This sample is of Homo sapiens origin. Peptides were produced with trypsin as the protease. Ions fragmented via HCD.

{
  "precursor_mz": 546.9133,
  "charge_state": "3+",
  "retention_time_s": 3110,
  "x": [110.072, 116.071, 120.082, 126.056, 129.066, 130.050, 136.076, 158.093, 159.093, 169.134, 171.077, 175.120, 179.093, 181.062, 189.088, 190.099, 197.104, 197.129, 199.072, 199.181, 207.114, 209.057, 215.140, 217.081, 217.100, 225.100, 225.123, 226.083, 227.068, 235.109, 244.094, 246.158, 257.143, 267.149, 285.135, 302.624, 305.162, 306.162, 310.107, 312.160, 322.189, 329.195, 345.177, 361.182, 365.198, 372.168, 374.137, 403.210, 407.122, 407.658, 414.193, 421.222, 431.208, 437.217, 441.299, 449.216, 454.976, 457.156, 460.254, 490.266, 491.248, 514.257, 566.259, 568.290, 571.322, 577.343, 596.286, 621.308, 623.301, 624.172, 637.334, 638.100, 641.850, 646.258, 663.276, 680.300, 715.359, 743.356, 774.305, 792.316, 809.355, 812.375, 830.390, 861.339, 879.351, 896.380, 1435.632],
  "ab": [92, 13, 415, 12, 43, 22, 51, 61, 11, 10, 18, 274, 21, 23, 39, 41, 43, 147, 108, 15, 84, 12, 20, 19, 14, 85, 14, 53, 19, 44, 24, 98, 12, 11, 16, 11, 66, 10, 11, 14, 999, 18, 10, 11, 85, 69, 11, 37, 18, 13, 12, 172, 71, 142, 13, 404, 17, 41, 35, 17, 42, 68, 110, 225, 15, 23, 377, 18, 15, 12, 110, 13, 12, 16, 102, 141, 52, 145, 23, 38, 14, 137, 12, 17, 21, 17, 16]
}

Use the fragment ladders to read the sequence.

With m/z 546.9133 and charge 3+, the precursor has a neutral mass of 1637.718 Da.

y ions: C-terminus first, starting mass water plus a proton (19.018):
y1 175.120: +156.102 = R
y2 322.189: +147.069 = F
y3 437.217: +115.028 = D
y4 566.259: +129.042 = E
y5 680.300: +114.041 = N
y6 809.355: +129.055 = E
y7 896.380: +87.025 = S
Gap from the last y ion to MH+: 742.35 = an unassigned stretch

b ladder from the N-terminus, baseline proton = 1.007:
b? 225.123: +224.116 = an unassigned stretch
b? 312.160: +87.037 = S
b? 449.216: +137.056 = H
b? 596.286: +147.070 = F
b? 743.356: +147.070 = F
b? 830.390: +87.034 = S

Together the steps give [gap 224.116]SHFFSENEDFR, with each open stretch written as its mass.

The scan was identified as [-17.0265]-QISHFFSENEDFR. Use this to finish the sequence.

[-17.0265]-QI accounts for the 224.116 gap (calc. 224.116).
The peptide's calculated mass is 1637.711 Da.

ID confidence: secure
Marked peaks: {"imm(H)": 110.072, "imm(F)": 120.082, "y1-NH3": 158.093, "y1": 175.120, "int SE-CO": 189.088, "int SH-CO": 197.104, "a2": 197.129, "int SE-H2O": 199.072, "b2-H2O": 207.114, "int SE": 217.081, "int FS-H2O": 217.100, "int SH": 225.100, "b2": 225.123, "int EN-H2O": 226.083, "int FS": 235.109, "int EN": 244.094, "int HF-CO": 257.143, "int HF": 285.135, "y2-NH3": 305.162, "b3": 312.160, "y2": 322.189, "int SHF": 372.168, "a4": 421.222, "b4-H2O": 431.208, "y3": 437.217, "b4": 449.216, "y4": 566.259, "a5": 568.290, "b5": 596.286, "y5-NH3": 663.276, "y5": 680.300, "a6": 715.359, "b6": 743.356, "y6-NH3": 792.316, "y6": 809.355, "b7-H2O": 812.375, "b7": 830.390, "y7-NH3": 879.351, "y7": 896.380}